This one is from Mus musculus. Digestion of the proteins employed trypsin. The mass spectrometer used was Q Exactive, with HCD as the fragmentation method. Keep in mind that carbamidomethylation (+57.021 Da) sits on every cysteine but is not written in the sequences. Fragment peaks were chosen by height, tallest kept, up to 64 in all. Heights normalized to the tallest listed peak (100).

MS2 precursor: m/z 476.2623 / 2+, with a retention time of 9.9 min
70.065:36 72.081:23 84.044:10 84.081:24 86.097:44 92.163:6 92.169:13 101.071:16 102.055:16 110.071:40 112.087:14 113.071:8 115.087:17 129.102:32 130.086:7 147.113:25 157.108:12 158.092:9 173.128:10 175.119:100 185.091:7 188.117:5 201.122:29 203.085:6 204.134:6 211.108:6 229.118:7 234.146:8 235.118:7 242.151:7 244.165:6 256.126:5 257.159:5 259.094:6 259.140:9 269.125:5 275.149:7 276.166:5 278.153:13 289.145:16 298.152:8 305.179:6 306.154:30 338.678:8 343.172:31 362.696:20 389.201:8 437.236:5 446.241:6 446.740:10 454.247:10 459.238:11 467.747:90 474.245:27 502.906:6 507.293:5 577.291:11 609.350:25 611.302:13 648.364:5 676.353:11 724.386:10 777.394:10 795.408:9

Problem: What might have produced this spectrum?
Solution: RGEPHVTR
Confidence: 95%
Also possible: none in contention

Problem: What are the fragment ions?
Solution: [(70.065, "imm P"), (72.081, "imm V"), (84.044, "imm E-H2O"), (102.055, "imm E"), (110.071, "imm H"), (112.087, "imm R-NH3"), (157.108, "y1-H2O"), (158.092, "y1-NH3"), (173.128, "VT-CO internal"), (175.119, "y1"), (201.122, "VT internal"), (235.118, "PH internal"), (259.140, "y2-NH3"), (276.166, "y2"), (289.145, "b5++"), (305.179, "y5++"), (338.678, "b6++"), (343.172, "b3"), (389.201, "b7++"), (467.747, "prec-NH3++"), (577.291, "b5"), (609.350, "y5"), (676.353, "b6"), (777.394, "b7"), (795.408, "y7")]

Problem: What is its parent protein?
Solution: Serine/threonine-protein phosphatase 2A catalytic subunit alpha isoform (Ppp2ca, P63330), residues 295 to 302 (other genes whose proteins hold it: 1).

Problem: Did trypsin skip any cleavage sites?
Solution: 1 altogether: after R1.